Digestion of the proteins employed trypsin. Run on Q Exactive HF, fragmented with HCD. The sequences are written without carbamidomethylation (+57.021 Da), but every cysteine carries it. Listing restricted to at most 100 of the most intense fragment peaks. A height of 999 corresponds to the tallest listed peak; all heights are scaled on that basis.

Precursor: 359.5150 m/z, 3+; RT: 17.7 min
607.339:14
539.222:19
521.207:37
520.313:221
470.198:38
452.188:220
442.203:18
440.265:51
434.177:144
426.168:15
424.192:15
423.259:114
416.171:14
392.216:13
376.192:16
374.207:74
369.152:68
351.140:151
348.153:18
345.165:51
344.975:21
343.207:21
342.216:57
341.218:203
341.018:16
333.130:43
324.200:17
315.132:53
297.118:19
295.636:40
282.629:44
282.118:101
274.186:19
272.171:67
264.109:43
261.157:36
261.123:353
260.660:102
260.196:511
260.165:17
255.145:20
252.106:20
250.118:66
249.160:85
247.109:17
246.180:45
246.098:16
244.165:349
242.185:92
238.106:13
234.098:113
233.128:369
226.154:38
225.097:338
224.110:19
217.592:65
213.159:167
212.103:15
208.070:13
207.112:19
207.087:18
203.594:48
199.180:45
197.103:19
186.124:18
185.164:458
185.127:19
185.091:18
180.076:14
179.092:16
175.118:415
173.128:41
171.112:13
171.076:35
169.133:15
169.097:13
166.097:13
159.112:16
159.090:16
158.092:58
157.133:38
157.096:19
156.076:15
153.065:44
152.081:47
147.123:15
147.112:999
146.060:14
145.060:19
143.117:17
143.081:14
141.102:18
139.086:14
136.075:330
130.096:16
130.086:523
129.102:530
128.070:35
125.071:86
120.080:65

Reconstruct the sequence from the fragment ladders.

The precursor sits at m/z 359.5150 with charge 3+, so the neutral mass is 1075.523 Da.

In the y series, reading runs from the C-terminus and begins at water plus a proton (19.018):
y1 147.112: +128.094 = K
y2 260.196: +113.084 = L/I
y3 423.259: +163.063 = Y
y4 520.313: +97.054 = P
y5 607.339: +87.026 = S
Beyond the last y ion, up to the whole peptide (MH+): 469.19 = an unread stretch

b series read N-terminus first; origin at a proton (1.007):
b2 225.097: +224.090 = a gap that fits H + S (order open)
b3 282.118: +57.021 = G
b4 369.152: +87.034 = S
b5 470.198: +101.046 = T

Together the steps give [224.090 Da]GSTSPYLK, with each open stretch written as its mass. L = Leu or Ile.

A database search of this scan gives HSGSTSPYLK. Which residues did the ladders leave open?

The gap of 224.090 is HS, calculated 224.091.
Peptide mass: 1075.530 Da (calculated).

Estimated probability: 0.99
Explained peaks: [(147.11, "y1+"), (260.20, "y2+"), (423.26, "y3+"), (520.31, "y4+"), (260.66, "y4++"), (607.34, "y5+"), (225.10, "b2+"), (282.12, "b3+"), (369.15, "b4+"), (470.20, "b5+"), (129.10, "y1-H2O+"), (130.09, "y1-NH3+"), (242.19, "y2-H2O+"), (207.09, "b2-H2O+"), (264.11, "b3-H2O+"), (351.14, "b4-H2O+"), (452.19, "b5-H2O+"), (539.22, "b6-H2O+"), (197.10, "a2+"), (442.20, "a5+"), (145.06, "SG internal"), (157.10, "SP-CO internal"), (185.09, "SP internal"), (233.13, "PY-CO internal"), (261.12, "PY internal"), (348.15, "SPY internal"), (374.21, "PYL internal"), (136.08, "Y immonium")]